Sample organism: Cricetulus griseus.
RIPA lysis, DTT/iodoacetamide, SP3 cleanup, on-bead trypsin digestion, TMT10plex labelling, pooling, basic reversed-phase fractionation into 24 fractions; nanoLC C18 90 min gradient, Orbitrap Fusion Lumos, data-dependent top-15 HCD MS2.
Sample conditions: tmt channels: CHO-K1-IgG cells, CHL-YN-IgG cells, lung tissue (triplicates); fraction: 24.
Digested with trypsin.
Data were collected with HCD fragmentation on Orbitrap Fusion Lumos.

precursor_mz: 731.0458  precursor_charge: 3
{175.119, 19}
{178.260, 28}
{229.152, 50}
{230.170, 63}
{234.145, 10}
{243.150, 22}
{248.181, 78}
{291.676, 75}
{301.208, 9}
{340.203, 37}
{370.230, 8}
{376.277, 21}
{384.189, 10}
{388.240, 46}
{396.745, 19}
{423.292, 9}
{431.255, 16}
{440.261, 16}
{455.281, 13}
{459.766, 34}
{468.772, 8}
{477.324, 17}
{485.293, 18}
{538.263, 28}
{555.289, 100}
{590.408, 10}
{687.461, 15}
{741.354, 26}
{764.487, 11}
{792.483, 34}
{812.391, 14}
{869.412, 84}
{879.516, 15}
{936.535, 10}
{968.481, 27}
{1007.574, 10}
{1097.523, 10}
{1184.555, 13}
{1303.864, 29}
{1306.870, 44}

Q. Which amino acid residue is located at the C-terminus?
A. Arginine, written R.

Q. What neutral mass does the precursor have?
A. The m/z less the proton mass (1.00728), all multiplied by 3, is 2190.116 Da.

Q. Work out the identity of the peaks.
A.
  175.119 y1+
  555.289 y5+
  741.354 y7+
  812.391 y8+
  869.412 y9+
  968.481 y10+
  1097.523 y11+
  1184.555 y12+
  301.208 b1+
  388.240 b2+
  485.293 b3+
  792.483 b6+
  879.516 b7+
  936.535 b8+
  1007.574 b9+
  384.189 y3-NH3+
  538.263 y5-NH3+
  370.230 b2-H2O+
  764.487 a6+
  230.170 whole tag

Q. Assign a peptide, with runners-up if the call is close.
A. [+229.1629]-ASPPPLSGASEVGAGEPGPER
Conf.: confident, 99%

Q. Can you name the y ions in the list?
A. y1, y5, y7, y8, y9, y10, y11 and y12.

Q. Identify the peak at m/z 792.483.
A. Peak m/z 792.483 -> b6+: the first 6 residues (ASPPPL), charge 1+.